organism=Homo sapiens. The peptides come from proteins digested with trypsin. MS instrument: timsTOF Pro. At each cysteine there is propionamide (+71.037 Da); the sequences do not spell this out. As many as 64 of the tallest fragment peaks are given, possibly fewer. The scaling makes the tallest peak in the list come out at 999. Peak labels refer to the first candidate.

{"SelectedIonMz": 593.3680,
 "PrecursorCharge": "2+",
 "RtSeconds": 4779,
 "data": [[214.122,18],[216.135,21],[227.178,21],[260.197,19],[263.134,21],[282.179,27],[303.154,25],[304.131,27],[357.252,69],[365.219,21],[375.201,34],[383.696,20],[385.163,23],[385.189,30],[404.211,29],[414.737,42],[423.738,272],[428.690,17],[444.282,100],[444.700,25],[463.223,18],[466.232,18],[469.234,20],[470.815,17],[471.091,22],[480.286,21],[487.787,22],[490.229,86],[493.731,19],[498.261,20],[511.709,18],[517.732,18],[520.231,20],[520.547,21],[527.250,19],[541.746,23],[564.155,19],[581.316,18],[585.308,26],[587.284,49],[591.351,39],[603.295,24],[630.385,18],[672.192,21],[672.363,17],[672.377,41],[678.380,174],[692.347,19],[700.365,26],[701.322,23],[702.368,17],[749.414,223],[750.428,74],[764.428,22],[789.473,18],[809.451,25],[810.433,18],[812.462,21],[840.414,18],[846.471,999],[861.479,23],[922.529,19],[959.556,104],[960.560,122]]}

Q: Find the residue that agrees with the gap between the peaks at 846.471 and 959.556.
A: Spacing 113.085 -> leucine or isoleucine (L/I), residue mass 113.084.

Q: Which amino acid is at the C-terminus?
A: K = lysine.

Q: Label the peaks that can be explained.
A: b2 (227.18) | y2 (260.20) | y3 (357.25) | y8-H2O++ (414.74) | y8++ (423.74) | y4 (444.28) | y9++ (480.29) | int. PASFS (490.23) | int. PASFSP (587.28) | y5 (591.35) | y6 (678.38) | y7 (749.41) | y8 (846.47) | y9 (959.56) | y9 iso1 (960.56)

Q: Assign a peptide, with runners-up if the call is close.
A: {"LLIPASFSPLK": "99%"}

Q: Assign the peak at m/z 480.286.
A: The peak at m/z 480.286 comes from y9++, that is, the last 9 residues (IPASFSPLK), charge 2+.

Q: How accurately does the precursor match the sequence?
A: Error +3.8 ppm vs. calculated m/z 593.3657.

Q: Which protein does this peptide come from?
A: Protein NipSnap homolog 3B (NIPSNAP3B, Q9BS92), residues 237 to 247.